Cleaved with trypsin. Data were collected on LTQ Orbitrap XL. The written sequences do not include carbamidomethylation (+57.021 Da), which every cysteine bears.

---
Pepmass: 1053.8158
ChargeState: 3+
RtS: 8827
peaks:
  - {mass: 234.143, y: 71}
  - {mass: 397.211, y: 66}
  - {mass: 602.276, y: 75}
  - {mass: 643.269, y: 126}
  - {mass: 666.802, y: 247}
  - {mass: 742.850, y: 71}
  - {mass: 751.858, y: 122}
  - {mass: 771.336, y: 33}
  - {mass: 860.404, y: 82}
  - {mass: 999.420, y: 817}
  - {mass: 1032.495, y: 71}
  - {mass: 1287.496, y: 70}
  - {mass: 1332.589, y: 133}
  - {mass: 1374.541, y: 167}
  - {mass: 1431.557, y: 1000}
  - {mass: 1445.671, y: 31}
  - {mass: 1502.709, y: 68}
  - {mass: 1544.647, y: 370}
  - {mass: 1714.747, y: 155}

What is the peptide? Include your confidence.
ATASDKGSAATANGEIGIIGSCQPMQDMYSK (very strong, 99%)

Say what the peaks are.
1431.557: y12
999.420: y8
1544.647: y13
666.802: b15^2+
1374.541: y11
1714.747: y15
1332.589: b15
643.269: y5
751.858: b17^2+
860.404: b10
602.276: b14^2+
742.850: b17-H2O^2+
1032.495: b12
234.143: y2
1287.496: y10
1502.709: b17
397.211: y3
771.336: y6
1445.671: b16

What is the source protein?
Alginate biosynthesis transcriptional regulatory protein AlgB (PP_4696, Q88DX2), residues 135 to 165.

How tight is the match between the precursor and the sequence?
From the calculated m/z, 1053.8179, an error of -2.0 ppm follows.

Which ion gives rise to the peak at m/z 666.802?
The peak at m/z 666.802 is b15^2+: the first 15 residues (ATASDKGSAATANGE), charge 2+.

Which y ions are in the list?
y2, y3, y5, y6, y8, y10, y11, y12, y13 and y15.